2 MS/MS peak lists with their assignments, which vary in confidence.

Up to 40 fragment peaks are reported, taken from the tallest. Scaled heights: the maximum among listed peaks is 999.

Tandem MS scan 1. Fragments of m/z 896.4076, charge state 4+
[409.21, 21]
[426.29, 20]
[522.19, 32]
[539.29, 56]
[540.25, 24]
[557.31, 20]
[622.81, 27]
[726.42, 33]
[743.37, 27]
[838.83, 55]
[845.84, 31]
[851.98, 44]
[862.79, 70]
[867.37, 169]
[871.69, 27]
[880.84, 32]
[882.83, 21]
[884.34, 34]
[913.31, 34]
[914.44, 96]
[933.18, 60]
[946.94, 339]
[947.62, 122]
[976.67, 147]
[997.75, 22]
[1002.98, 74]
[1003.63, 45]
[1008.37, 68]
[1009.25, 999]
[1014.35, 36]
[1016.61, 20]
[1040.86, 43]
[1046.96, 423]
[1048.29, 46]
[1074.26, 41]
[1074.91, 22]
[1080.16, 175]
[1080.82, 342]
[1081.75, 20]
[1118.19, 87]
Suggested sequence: DNLTLWTSDMQDES[+79.9663]PEEIKEAAAPKPAEEQK via the M+2 peak
Estimated confidence: low, 45%
Next best: DNLTLWTS[+79.9663]DMQDESPEEIKEAAAPKPAEEQK via the M+2 peak - very low, 30%; DNLTLWT[+79.9663]SDMQDESPEEIKEAAAPKPAEEQK via the M+2 peak - very low, 10%
Localization is not certain.
What each peak is for the first candidate: y26^3 1009.25, y27^3 1046.96, y19^2 1080.82, y25^3 946.94, y28^3 1080.16, b8-NH3 914.44, y29^3 1118.19, y17^2 933.18, b5-H2O 539.29, b6-NH3 726.42, b6 743.37, y18^2 1016.61, b5 557.31, b4-H2O 426.29

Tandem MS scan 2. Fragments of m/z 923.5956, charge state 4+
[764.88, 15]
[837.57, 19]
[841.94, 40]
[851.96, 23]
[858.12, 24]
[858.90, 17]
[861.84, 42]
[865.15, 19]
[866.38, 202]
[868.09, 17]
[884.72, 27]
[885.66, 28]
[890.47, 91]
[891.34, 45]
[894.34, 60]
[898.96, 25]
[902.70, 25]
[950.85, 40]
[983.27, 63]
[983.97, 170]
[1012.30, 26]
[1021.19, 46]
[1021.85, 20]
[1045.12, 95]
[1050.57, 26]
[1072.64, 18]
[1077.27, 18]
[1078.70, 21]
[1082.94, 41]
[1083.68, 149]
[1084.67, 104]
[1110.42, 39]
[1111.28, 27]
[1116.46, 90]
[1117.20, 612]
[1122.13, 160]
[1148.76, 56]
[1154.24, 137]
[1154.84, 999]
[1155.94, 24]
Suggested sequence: LIHAASGGANFDC[+57.0215]DYTDDEDDDDEEDGSDEDGAR
Estimated confidence: low, 55%
What each peak is: b12 1154.84, b12 13C 1155.94

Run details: Sample source (organism): Arabidopsis thaliana. Digestion was done with trypsin. The measurements were made on LTQ Orbitrap. Low-resolution MS/MS; allow 0.5 m/z on fragment masses.